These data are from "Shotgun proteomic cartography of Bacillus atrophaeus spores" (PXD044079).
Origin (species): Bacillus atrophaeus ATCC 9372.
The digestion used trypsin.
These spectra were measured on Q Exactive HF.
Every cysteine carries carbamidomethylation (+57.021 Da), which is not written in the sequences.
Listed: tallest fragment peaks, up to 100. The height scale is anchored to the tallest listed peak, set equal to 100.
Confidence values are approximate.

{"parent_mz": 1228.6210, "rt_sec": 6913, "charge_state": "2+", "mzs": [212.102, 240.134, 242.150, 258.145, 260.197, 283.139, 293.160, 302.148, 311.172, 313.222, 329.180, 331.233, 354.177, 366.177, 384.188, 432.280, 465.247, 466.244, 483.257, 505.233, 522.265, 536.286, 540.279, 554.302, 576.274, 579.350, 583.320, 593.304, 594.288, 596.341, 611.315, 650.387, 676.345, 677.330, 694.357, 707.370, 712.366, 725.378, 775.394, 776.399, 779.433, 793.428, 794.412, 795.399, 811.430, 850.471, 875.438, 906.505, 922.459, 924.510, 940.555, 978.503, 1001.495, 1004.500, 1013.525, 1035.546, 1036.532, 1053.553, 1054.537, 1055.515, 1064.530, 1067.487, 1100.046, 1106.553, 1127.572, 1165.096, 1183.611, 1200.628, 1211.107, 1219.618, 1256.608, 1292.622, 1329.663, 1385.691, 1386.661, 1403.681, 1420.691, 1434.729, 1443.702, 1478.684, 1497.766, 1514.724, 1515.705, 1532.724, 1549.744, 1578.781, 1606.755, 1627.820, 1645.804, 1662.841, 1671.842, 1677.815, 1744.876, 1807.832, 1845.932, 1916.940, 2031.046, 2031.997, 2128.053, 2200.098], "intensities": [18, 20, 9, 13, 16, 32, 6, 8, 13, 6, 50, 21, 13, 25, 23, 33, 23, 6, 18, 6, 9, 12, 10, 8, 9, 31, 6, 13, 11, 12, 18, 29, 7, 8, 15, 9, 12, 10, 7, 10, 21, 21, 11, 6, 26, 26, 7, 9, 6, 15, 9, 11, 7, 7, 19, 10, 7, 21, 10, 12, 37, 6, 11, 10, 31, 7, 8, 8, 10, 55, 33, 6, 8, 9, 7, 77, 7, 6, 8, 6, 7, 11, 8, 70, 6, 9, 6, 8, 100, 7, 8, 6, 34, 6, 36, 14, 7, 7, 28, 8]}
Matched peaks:
m/z 260.197: y2
m/z 331.233: y3
m/z 432.280: y4
m/z 579.350: y5
m/z 650.387: y6
m/z 779.433: y7
m/z 850.471: y8
m/z 1013.525: y9
m/z 1127.572: y10
m/z 1256.608: y11
m/z 1403.681: y12
m/z 1532.724: y13
m/z 1645.804: y14
m/z 1744.876: y15
m/z 1845.932: y16
m/z 1916.940: y17
m/z 2128.053: y19
m/z 1064.530: y19(2+)
m/z 1100.046: y20(2+)
m/z 258.145: b2
m/z 329.180: b3
m/z 540.279: b5
m/z 611.315: b6
m/z 712.366: b7
m/z 811.430: b8
m/z 924.510: b9
m/z 1053.553: b10
m/z 1200.628: b11
m/z 1329.663: b12
m/z 1443.702: b13
m/z 1606.755: b14
m/z 1677.815: b15
m/z 313.222: y3-H2O
m/z 1385.691: y12-H2O
m/z 1386.661: y12-NH3
m/z 1514.724: y13-H2O
m/z 1515.705: y13-NH3
m/z 1627.820: y14-H2O
m/z 1055.515: y19-H2O(2+)
m/z 240.134: b2-H2O
m/z 311.172: b3-H2O
m/z 522.265: b5-H2O
m/z 593.304: b6-H2O
m/z 594.288: b6-NH3
m/z 694.357: b7-H2O
m/z 793.428: b8-H2O
m/z 794.412: b8-NH3
m/z 906.505: b9-H2O
m/z 1035.546: b10-H2O
m/z 1036.532: b10-NH3
m/z 1183.611: b11-NH3
m/z 583.320: a6
m/z 1578.781: a14
m/z 1219.618: precursor-H2O(2+)
m/z 212.102: int. PN
m/z 283.139: int. APN
m/z 354.177: int. APNA
m/z 384.188: int. PNAT
m/z 483.257: int. PNATV
m/z 596.341: int. PNATVL
ID: EKAPNATVLEFENYAEAFTALK (prob. 0.99)
PTMs: none
Precursor error: +0.1 ppm
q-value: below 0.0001
Protein match: Glutamine ABC transporter (Glutamine-binding lipoprotein) (BATR1942_11435, A0ABM5LZH1)
Species: Bacillus atrophaeus
Measured neutral mass: 2455.227 Da
Order not shown by the fragments: E1-K2, P4-N5, L21-K22